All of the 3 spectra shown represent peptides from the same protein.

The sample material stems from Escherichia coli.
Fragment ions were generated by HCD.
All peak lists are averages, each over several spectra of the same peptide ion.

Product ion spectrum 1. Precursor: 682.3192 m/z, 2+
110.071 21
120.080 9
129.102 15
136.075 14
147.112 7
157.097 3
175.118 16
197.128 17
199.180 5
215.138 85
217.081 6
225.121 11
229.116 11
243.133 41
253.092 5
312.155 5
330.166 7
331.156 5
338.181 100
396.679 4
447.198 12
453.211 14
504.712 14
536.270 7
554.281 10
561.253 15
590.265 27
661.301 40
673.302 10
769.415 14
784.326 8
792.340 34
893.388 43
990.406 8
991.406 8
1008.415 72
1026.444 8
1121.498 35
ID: ELLDTMAHDYR
Confidence: almost certain, 99%
Runners-up: none in contention
Matched peaks: y2 (338.18), a2 (215.14), y8 (1008.42), y7 (893.39), b2 (243.13), y5 (661.30), y9 (1121.50), y6 (792.34), y4 (590.27), imm. H (110.07), y1 (175.12), y9²⁺ (561.25), y3 (453.21), y8²⁺ (504.71), imm. Y (136.08), y7²⁺ (447.20), b2-H2O (225.12), internal LD (229.12), b5-H2O (554.28), y8-H2O iso1 (991.41), b9 (1026.44), y8-H2O (990.41), internal LDT (330.17), internal DT (217.08), y5²⁺ (331.16), internal HD (253.09), internal LDT-H2O (312.16), y6²⁺ (396.68)

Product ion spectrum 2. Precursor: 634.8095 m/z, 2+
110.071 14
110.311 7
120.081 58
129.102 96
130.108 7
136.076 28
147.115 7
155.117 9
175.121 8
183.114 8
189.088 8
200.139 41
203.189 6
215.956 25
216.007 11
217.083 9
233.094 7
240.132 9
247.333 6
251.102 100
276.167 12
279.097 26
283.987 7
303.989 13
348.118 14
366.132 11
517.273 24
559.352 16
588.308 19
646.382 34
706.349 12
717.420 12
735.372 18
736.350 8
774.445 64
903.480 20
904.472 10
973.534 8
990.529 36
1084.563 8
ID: DYSEGASGLLRT
Confidence: almost certain, 99%
Runners-up: none in contention
Matched peaks: a2 (251.10), y8 (774.45), y10 (990.53), y6 (646.38), imm. Y (136.08), b2 (279.10), y9 (903.48), y5 (559.35), b3-H2O (348.12), y2 (276.17), y7 (717.42), b3 (366.13), y9 iso1 (904.47), internal SE (217.08), internal SE-CO (189.09)

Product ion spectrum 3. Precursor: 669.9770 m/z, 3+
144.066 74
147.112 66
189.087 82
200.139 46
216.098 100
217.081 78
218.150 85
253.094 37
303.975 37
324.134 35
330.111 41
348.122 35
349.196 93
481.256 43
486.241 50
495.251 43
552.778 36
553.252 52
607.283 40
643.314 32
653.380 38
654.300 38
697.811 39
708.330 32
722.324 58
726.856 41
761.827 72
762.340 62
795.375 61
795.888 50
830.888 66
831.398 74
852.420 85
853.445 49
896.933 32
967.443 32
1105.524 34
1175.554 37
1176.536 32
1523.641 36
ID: DTMAHDYRQLYQHMAK
Confidence: almost certain, 99%
Runners-up: none in contention
Matched peaks: y3 (349.20), y2 (218.15), a2 (189.09), b2 (217.08), y13²⁺ iso1 (831.40), b12²⁺ (761.83), y1 (147.11), y13²⁺ (830.89), b12²⁺ iso1 (762.34), y12²⁺ (795.38), y12²⁺ iso1 (795.89), y4 (486.24), y2-H2O (200.14), b3-H2O (330.11), y11²⁺ (726.86), b10-H2O²⁺ (607.28), b11²⁺ (697.81), internal HD (253.09), b3 (348.12), internal AHD (324.13)

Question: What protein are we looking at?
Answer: Z-ring associated protein G (zapG, P0ADW3).

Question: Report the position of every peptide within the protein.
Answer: ELLDTMAHDYR (61-71), DTMAHDYRQLYQHMAK (64-79), DYSEGASGLLRT (116-127).

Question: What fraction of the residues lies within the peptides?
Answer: 31 of the 132 residues, or 23%.